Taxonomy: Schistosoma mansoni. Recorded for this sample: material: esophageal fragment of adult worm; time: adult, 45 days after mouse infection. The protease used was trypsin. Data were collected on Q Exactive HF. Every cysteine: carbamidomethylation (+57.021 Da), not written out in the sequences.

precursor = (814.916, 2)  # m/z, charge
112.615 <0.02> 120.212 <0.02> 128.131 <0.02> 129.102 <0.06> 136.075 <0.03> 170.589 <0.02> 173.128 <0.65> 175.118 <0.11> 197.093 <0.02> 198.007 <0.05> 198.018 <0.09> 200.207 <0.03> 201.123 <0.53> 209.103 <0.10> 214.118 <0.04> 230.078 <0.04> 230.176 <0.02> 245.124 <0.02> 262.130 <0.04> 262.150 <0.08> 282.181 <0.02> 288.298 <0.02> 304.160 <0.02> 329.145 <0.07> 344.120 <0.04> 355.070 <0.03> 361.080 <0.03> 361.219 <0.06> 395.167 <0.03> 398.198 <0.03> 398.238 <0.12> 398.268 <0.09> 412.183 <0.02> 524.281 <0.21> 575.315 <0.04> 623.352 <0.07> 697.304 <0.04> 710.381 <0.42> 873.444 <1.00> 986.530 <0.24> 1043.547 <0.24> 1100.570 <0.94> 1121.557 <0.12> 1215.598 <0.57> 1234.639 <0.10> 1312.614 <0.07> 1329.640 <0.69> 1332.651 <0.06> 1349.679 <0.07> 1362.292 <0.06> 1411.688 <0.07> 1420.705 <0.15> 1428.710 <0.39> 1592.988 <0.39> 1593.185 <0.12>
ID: TVVNDGGIYSVYVSR [0.99]
Modifications: none | Share of listed intensity explained: 77% | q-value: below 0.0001 | Order taken from the database: T1-V2
Explained peaks:
ion	m/z
imm(Y)	136.075
a2	173.128
y1	175.118
b2	201.123
internal-VN	214.118
internal-ND	230.078
y2-NH3	245.124
y2	262.150
b3-H2O	282.181
internal-VND	329.145
internal-NDGG	344.120
y3	361.219
y4	524.281
y5	623.352
y6	710.381
y7	873.444
y8	986.530
y9	1043.547
y10	1100.570
y11	1215.598
y12-NH3	1312.614
y12	1329.640
b13-H2O	1349.679
y13-NH3	1411.688
y13	1428.710
Probable second peptide in the scan: HAADLGFQVDALSER, charge 2, m/z 814.90; its peaks: b2 209.103, y2 304.160, b4 395.167, y5 575.315, y10 1121.557, y11 1234.639, y13 1420.705